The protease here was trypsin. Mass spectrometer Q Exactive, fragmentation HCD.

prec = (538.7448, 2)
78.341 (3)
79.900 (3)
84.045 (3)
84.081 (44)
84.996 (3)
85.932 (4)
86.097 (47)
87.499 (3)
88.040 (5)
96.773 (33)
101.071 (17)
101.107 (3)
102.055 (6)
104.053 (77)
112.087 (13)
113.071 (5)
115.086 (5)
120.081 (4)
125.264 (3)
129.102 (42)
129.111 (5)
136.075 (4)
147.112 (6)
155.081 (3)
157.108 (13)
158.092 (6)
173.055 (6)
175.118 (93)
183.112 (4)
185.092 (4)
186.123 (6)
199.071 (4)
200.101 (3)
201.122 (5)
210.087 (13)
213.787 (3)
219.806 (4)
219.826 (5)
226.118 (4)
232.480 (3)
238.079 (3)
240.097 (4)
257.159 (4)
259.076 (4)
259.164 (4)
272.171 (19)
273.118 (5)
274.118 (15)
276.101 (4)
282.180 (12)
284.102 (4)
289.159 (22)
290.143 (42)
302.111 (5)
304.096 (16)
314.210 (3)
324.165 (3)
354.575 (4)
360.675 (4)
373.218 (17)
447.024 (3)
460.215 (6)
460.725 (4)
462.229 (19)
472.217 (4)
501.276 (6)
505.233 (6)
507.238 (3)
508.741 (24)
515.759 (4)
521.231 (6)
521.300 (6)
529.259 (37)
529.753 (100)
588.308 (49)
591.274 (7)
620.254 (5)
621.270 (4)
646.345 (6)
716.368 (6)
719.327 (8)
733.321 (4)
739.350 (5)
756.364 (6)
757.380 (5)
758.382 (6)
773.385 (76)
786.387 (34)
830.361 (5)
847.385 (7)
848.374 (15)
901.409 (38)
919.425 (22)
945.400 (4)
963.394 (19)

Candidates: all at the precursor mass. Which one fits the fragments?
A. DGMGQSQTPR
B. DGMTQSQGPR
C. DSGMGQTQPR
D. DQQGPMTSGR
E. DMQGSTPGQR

Selected: A, DGMGQSQTPR. The b and y ions that match come to 9 for A, 5 for B, 3 for C, 1 for D and 1 for E.

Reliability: almost certain, 99%
Peak identities:
- y1, 175.118
- y2, 272.171
- y3, 373.218
- y4, 501.276
- y5, 588.308
- y6, 716.368
- y7, 773.385
- b2, 173.055
- b3, 304.096
- y1-H2O, 157.108
- y1-NH3, 158.092
- y7-NH3, 756.364
- a1, 88.040
- a3, 276.101
- int GQS, 273.118
- Q-NH3 immonium, 84.045
- Q immonium, 101.071
- M immonium, 104.053
- R-NH3 immonium, 112.087